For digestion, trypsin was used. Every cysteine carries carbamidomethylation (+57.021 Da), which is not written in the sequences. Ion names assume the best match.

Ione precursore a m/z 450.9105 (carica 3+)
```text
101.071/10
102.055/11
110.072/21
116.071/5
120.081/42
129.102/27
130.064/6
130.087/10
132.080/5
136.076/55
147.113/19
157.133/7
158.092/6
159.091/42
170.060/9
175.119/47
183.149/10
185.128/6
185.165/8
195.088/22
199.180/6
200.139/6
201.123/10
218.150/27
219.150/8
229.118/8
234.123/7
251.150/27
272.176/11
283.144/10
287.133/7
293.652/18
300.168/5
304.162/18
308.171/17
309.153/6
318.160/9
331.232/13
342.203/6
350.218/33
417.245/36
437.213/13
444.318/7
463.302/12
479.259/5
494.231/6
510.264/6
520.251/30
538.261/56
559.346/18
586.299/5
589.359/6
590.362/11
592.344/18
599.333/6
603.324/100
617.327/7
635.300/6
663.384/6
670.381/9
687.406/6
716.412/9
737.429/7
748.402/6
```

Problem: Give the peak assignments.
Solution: y1 +R (175.119); y2 +E (304.162); y3 +I (417.245); y4 +W (603.324); y5 +I (716.412); b2 +GH (195.088); b3 +L (308.171); b4 +E (437.213); b5 +T (538.261); b6++ +P (318.160); b7 +I (748.402); y1-NH3 (158.092); y2-NH3 (287.133); y4-NH3 (586.299); y4-NH3++ (293.652); b5-H2O (520.251); b6-H2O++ (309.153); a5 (510.264); internal-IW-CO (272.176); internal-IW (300.168); Imm-E (102.055); Imm-H (110.072); Imm-W (159.091)

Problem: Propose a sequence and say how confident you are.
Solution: GHLETPIWIER (prob. 99%)
Apparently also in the isolation window: IHVLEAQDLIAK (3+, m/z 450.60): y1 (147.113); y2 (218.150); b2 (251.150); y3 (331.232); b3 (350.218); y4 (444.318); b4 (463.302); y5 (559.346); b5 (592.344); b6 (663.384); y6 (687.406)